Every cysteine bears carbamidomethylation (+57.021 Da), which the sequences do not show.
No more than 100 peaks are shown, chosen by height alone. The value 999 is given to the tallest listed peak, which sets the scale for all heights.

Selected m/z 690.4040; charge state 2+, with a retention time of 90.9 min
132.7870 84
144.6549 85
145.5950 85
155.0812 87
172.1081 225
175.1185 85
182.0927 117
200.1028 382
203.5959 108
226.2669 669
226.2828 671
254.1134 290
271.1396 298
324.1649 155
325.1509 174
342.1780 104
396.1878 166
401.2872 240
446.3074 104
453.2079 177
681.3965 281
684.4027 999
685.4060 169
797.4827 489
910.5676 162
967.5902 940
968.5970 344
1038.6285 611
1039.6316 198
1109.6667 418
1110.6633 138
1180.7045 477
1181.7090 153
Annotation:
* 175.1185 = y1 +R
* 401.2872 = y3 +LL
* 684.4027 = y6 +PAD
* 797.4827 = y7 +L
* 910.5676 = y8 +L
* 967.5902 = y9 +G
* 1038.6285 = y10 +A
* 1109.6667 = y11 +A
* 1180.7045 = y12 +A
* 200.1028 = b2 +QA
* 271.1396 = b3 +A
* 342.1780 = b4 +A
* 182.0927 = b2-H2O
* 254.1134 = b3-NH3
* 324.1649 = b4-H2O
* 325.1509 = b4-NH3
* 396.1878 = b5-NH3
* 453.2079 = b6-NH3
* 172.1081 = a2
* 681.3965 = precursor-H2O²⁺
* 685.4060 = y6 iso1
* 968.5970 = y9 iso1
* 1039.6316 = y10 iso1
* 1110.6633 = y11 iso1
* 1181.7090 = y12 iso1
Best hit: QAAAAGLLPADLLR
ID confidence: confident
Modifications: none | Formula: C61H106N18O18 | Calculated monoisotopic mass: 1378.7932 Da | Precursor error: +0.1 ppm | Matched intensity: 80% | Backbone bonds with an ion: 9 of 13 | Protein match: SAP domain-containing protein (CHLRE_15g635650v5, A0A0M5MUP5) | Taxon: Chlamydomonas reinhardtii | Precursor neutral mass: 1378.793 Da

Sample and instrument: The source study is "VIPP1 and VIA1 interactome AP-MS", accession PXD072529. Organisms in this study: Synechocystis sp. PCC 6803 and Chlamydomonas reinhardtii. Experimental condition: extract: co-immunoprecipitation eluate, in-gel trypsin digest. Protein digestion was performed with trypsin. Fragmentation = HCD.